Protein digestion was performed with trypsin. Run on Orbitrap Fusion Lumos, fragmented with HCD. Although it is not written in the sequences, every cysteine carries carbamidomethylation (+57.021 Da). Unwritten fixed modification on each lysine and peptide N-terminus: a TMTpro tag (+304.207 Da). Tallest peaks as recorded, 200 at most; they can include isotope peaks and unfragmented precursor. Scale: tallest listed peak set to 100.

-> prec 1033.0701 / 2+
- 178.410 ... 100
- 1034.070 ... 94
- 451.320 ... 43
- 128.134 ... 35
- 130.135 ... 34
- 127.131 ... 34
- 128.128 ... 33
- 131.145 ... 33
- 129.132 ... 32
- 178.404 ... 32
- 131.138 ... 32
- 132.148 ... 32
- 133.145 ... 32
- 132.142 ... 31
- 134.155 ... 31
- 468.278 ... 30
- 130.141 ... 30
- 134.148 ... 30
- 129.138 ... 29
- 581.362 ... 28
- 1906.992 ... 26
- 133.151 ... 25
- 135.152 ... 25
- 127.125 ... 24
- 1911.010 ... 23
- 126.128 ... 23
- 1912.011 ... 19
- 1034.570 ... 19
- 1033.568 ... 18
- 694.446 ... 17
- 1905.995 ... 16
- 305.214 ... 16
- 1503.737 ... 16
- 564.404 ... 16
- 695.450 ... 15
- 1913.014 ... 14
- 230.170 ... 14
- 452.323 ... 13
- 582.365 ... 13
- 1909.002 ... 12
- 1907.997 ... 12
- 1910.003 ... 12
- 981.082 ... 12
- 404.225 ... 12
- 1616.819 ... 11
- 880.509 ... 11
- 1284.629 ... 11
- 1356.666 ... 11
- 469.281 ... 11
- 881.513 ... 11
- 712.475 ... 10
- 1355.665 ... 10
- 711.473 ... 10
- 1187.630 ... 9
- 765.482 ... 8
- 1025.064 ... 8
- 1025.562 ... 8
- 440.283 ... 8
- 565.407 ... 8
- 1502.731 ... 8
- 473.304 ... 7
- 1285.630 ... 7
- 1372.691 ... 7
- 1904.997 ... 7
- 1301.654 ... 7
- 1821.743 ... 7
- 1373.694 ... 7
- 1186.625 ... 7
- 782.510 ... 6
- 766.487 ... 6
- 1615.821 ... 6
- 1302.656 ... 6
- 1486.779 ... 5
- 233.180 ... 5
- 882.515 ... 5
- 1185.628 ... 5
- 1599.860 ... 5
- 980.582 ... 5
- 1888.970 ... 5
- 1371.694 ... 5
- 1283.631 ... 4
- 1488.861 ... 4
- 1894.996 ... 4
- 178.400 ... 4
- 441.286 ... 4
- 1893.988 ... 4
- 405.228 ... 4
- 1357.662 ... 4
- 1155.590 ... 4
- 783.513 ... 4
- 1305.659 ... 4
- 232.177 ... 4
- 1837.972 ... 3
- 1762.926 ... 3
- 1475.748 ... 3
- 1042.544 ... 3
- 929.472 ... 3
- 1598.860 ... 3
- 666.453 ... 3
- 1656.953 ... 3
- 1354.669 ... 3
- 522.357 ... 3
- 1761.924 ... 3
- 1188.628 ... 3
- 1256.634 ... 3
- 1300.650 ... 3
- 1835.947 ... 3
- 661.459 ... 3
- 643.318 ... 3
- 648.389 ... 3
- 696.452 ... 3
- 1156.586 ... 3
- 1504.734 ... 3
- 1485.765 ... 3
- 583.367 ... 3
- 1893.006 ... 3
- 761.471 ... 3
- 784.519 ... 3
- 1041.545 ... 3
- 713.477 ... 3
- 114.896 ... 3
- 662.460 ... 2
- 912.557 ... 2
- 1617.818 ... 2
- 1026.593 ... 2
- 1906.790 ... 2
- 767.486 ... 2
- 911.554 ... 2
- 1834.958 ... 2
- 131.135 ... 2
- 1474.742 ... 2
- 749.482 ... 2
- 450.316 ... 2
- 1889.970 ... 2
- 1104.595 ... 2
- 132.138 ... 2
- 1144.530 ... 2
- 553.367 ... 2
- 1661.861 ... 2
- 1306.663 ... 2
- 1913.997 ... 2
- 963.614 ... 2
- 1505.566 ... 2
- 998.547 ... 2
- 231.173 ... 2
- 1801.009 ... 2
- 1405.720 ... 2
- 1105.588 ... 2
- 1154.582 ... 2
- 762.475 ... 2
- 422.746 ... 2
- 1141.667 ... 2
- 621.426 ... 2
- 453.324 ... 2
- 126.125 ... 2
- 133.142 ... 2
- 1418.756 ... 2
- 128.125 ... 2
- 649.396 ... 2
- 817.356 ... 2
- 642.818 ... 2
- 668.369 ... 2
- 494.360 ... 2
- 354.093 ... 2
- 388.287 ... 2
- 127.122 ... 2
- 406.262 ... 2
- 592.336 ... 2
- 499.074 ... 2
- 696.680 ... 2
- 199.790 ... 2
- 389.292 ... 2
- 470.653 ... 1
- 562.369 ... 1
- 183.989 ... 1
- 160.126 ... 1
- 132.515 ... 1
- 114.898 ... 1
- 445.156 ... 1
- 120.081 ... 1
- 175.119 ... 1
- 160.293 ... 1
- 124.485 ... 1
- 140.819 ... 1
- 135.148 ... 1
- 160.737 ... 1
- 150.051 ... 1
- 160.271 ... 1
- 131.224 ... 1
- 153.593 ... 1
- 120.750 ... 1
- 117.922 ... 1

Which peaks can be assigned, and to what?
y1 +K at 451.320 | y2 +I at 564.404 | y3 +F at 711.473 | y4 +A at 782.510 | y5 +E at 911.554 | y7 +CN at 1185.628 | y8 +D at 1300.650 | y9 +A at 1371.694 | b1 +Y at 468.278 | b2 +L at 581.362 | b3 +L at 694.446 | b4 +A at 765.482 | b5 +D at 880.509 | b7 +CN at 1154.582 | b8 +E at 1283.631 | b9 +A at 1354.669 | a1 at 440.283 | a2 at 553.367 | a3 at 666.453 | F immonium at 120.081 | intact tag at 305.214 | reporter ion at 126.125 | reporter ion at 126.128 | reporter ion at 127.122 | reporter ion at 127.125 | reporter ion at 127.131 | reporter ion at 128.125 | reporter ion at 128.128 | reporter ion at 128.134 | reporter ion at 129.132 | reporter ion at 129.138 | reporter ion at 130.135 | reporter ion at 130.141 | reporter ion at 131.135 | reporter ion at 131.138 | reporter ion at 131.145 | reporter ion at 132.138 | reporter ion at 132.142 | reporter ion at 132.148 | reporter ion at 133.142 | reporter ion at 133.145 | reporter ion at 133.151 | reporter ion at 134.148 | reporter ion at 134.155 | reporter ion at 135.148 | reporter ion at 135.152 | a1 M+1 at 441.286 | y1 M+1 at 452.323 | y1 M+2 at 453.324 | b1 M+1 at 469.281 | y2 M+1 at 565.407 | b2 M+1 at 582.365 | b2 M+2 at 583.367 | b3 M+1 at 695.450 | b3 M+2 at 696.452 | b4 M+1 at 766.487 | b4 M+2 at 767.486 | y4 M+1 at 783.513 | y4 M+2 at 784.519 | b5 M+1 at 881.513 | b5 M+2 at 882.515 | y5 M+1 at 912.557 | y7 M+1 at 1186.625 | y7 M+2 at 1187.630 | y7 M+3 at 1188.628 | y9 M+1 at 1372.691 | y9 M+2 at 1373.694

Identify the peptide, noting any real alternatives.
- YLLADCNEAFIK - 99%